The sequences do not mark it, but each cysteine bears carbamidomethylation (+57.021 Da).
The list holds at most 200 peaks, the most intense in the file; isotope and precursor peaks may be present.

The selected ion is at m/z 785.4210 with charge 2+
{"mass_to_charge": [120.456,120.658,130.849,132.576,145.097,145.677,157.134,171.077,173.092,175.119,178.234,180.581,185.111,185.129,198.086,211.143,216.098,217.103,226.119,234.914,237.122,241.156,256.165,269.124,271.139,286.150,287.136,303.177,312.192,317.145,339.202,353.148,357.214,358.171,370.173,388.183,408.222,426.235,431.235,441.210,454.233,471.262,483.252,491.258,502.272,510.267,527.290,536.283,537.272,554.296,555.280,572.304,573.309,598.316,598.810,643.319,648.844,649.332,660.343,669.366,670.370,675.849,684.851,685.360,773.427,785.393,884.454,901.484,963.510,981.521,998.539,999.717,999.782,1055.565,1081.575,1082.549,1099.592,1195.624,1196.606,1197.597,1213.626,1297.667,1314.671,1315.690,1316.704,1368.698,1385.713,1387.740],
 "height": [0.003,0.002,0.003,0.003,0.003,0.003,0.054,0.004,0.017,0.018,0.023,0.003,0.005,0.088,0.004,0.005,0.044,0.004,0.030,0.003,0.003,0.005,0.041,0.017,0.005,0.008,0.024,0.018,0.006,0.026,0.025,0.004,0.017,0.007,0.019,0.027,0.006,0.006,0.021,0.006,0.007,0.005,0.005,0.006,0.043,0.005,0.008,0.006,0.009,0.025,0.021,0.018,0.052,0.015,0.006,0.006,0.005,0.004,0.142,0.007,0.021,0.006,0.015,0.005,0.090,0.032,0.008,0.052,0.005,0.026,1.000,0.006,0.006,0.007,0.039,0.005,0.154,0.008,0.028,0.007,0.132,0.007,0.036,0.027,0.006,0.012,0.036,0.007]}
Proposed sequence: ALATNTPQLSAAQQR
Assignment confidence: 0.99
Could also be: none found
PTMs: none
Formula: C65H112N22O23
Calculated mass: 1568.8271 Da
Mass error: +0.2 ppm
Matched intensity: 89%
Bonds covered: 13 of 14
Peaks accounted for: 145.097 int. AT-CO; 157.134 a(2); 173.092 int. AT; 175.119 y(1); 185.129 b(2); 198.086 int. TN-H2O; 216.098 int. TN; 217.103 int. TN isotope; 226.119 int. PQ; 256.165 b(3); 269.124 int. ATN-H2O; 271.139 int. AAQ; 286.150 y(2)-NH3; 287.136 int. ATN; 303.177 y(2); 317.145 int. TNT; 339.202 b(4)-H2O; 357.214 b(4); 358.171 int. SAAQ; 388.183 int. ATNT; 426.235 int. PQLS; 431.235 y(3); 441.210 int. NTPQ; 454.233 b(5)-NH3; 471.262 b(5); 491.258 y(9)-NH3 2+; 502.272 y(4); 554.296 b(6)-H2O; 555.280 b(6)-NH3; 572.304 b(6); 573.309 y(5); 598.316 y(11)-H2O 2+; 598.810 y(11)-NH3 2+; 643.319 y(6)-NH3; 649.332 y(12)-NH3 2+; 660.343 y(6); 684.851 y(13)-NH3 2+; 773.427 y(7); 884.454 y(8)-NH3; 901.484 y(8); 998.539 y(9); 1081.575 y(10)-H2O; 1082.549 y(10)-NH3; 1099.592 y(10); 1195.624 y(11)-H2O; 1196.606 y(11)-NH3; 1213.626 y(11); 1314.671 y(12); 1368.698 y(13)-NH3; 1385.713 y(13)

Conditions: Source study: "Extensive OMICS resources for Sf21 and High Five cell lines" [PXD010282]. Species listed for the study: Spodoptera frugiperda and Trichoplusia ni. The sample: strain: High Five; material: cells; extract: tryptic peptides, high pH reversed-phase prefractionated; method: MaxQuant Andromeda peak list, HCD FTMS. Digestion enzyme: trypsin. The software merged each recognised isotope cluster into one peak at charge 1.